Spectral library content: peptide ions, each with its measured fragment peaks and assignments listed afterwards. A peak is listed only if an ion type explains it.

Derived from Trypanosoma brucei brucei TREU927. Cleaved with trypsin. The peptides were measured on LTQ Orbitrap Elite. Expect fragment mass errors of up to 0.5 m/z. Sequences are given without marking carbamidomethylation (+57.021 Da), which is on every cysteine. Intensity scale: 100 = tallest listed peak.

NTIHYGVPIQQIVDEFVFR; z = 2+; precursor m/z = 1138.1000
mz[449.20] = 3 = b4-NH3
mz[466.22] = 6 = b4
mz[568.35] = 6 = y4
mz[601.42] = 3 = a5
mz[611.38] = 2 = b5-H2O
mz[612.29] = 5 = b5-NH3
mz[629.30] = 11 = b5
mz[630.36] = 4 = b5 isotope
mz[668.40] = 2 = b6-H2O
mz[669.43] = 3 = b6-NH3
mz[679.51] = 2 = y5-H2O
mz[686.43] = 6 = b6
mz[687.44] = 2 = b6 isotope
mz[697.41] = 18 = y5
mz[698.45] = 6 = y5 isotope
mz[757.44] = 7 = a7
mz[767.49] = 6 = b7-H2O
mz[768.42] = 11 = b7-NH3
mz[769.52] = 4 = b7-NH3 isotope
mz[785.45] = 32 = b7
mz[786.49] = 11 = b7 isotope
mz[812.42] = 5 = y6
mz[911.46] = 5 = y7
mz[974.32] = 30 = y16++
mz[995.62] = 4 = b9
mz[1024.63] = 5 = y8
mz[1025.65] = 3 = y8 isotope
mz[1030.79] = 5 = y17++
mz[1123.66] = 2 = b10
mz[1152.69] = 3 = y9
mz[1251.72] = 2 = b11
mz[1280.82] = 5 = y10
mz[1281.88] = 5 = y10 isotope
mz[1364.83] = 4 = b12
mz[1463.91] = 5 = b13
mz[1490.93] = 100 = y12
mz[1491.87] = 74 = y12 isotope
mz[1578.88] = 8 = b14
mz[1579.89] = 7 = b14 isotope
mz[1589.98] = 5 = y13
mz[1590.94] = 4 = y13 isotope
mz[1646.92] = 27 = y14
mz[1647.95] = 21 = y14 isotope
mz[1810.02] = 12 = y15
mz[1811.05] = 11 = y15 isotope
mz[1947.10] = 4 = y16
mz[1948.12] = 5 = y16 isotope
Probability correct: 99%

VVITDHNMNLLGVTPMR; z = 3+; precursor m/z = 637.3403
mz[387.29] = 3 = y7++
mz[403.24] = 14 = y3
mz[504.32] = 29 = y4
mz[505.32] = 5 = y4 isotope
mz[512.90] = 10 = b9++
mz[566.47] = 4 = y10++
mz[569.47] = 54 = b10++
mz[603.43] = 20 = y5
mz[604.47] = 3 = y5 isotope
mz[625.99] = 48 = b11++
mz[654.57] = 21 = b12++
mz[660.39] = 100 = y6
mz[661.38] = 28 = y6 isotope
mz[704.09] = 26 = b13++
mz[754.67] = 16 = b14++
mz[773.51] = 13 = y7
mz[774.46] = 5 = y7 isotope
mz[856.14] = 84 = y15++
mz[1024.61] = 4 = b9
mz[1137.76] = 8 = b10
mz[1138.65] = 5 = b10 isotope
Probability correct: 99%